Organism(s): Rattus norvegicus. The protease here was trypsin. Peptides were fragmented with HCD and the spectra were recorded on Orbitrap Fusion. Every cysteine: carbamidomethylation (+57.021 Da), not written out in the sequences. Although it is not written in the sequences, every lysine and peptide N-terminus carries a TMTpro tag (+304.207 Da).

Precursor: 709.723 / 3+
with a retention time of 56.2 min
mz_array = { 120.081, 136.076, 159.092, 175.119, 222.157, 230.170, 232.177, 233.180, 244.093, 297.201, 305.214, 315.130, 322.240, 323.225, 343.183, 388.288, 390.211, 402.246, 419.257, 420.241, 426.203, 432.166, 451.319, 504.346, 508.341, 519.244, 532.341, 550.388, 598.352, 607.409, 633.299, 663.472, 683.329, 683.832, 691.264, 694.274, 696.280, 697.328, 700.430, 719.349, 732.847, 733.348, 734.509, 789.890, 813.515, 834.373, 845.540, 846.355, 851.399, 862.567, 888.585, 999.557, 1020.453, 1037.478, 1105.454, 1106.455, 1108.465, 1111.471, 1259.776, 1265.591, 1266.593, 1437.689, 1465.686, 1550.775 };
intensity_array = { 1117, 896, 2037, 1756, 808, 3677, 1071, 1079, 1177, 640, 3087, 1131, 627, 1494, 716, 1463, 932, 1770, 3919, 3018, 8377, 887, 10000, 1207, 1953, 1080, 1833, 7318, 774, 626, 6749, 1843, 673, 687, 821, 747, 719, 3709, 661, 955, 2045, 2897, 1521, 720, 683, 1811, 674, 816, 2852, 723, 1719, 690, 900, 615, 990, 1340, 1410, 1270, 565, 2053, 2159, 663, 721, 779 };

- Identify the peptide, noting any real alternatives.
  DRCDWIDQAIVK (confidence 0.99)

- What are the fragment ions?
  159.092 immonium W, 244.093 internal DQ, 305.214 cleaved tag, 315.130 internal DQA, 420.241 b1+, 426.203 b4++, 432.166 internal RCD, 451.319 y1+, 519.244 b5++, 550.388 y2+, 633.299 b7++, 663.472 y3+, 697.328 b8++, 719.349 b3-NH3+, 732.847 b9++, 733.348 b9++ iso1, 734.509 y4+, 834.373 b4-NH3+, 845.540 y5-NH3+, 851.399 b4+, 862.567 y5+, 1020.453 b5-NH3+, 1037.478 b5+, 1265.591 b7+, 1266.593 b7+ iso1

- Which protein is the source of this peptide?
  Dystonin (Dst, A0A8I5ZQD4), residues 4819 to 4830; it is shared, with other genes numbering 1.

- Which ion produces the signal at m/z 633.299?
  The signal at m/z 633.299 is annotated b7++: the first 7 residues (DRCDWID), charge 2+.